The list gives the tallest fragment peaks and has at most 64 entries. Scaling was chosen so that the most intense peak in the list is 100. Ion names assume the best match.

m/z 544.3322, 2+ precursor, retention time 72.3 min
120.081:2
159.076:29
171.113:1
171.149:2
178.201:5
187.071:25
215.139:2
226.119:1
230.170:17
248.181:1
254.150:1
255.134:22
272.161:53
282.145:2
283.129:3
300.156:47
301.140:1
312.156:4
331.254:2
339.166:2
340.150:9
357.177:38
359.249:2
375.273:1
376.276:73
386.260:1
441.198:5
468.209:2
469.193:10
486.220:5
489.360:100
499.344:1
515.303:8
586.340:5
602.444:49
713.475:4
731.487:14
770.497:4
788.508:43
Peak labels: 376.28 (y1 +K(tmt)), 489.36 (y2 +L), 602.44 (y3 +L), 731.49 (y4 +E), 788.51 (y5 +G), 171.11 (b2 +VA), 300.16 (b3 +E), 357.18 (b4 +G), 486.22 (b5 +E), 359.25 (y1-NH3), 713.48 (y4-H2O), 770.50 (y5-H2O), 282.15 (b3-H2O), 339.17 (b4-H2O), 468.21 (b5-H2O), 272.16 (a3), 159.08 (int EG-CO), 187.07 (int EG), 230.17 (cleaved tag)
Proposed peptides:
#1 VAEGELLK(tmt), probability 0.60
#2 VAEGLELK(tmt), probability 0.15
Two adjacent residues could be the other way round.

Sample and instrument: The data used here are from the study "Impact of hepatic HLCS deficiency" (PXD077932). Taxon: Mus musculus. The sample: run type: fraction series; material: liver; genotype: Hlcs floxed; time: 24 h fasted; tmt mix: eGFP-injected control and iCre-injected Hlcs liver knockout; fraction: 3. Proteins were cut into peptides with trypsin. Note that the data were acquired on Orbitrap Fusion Lumos with HCD fragmentation.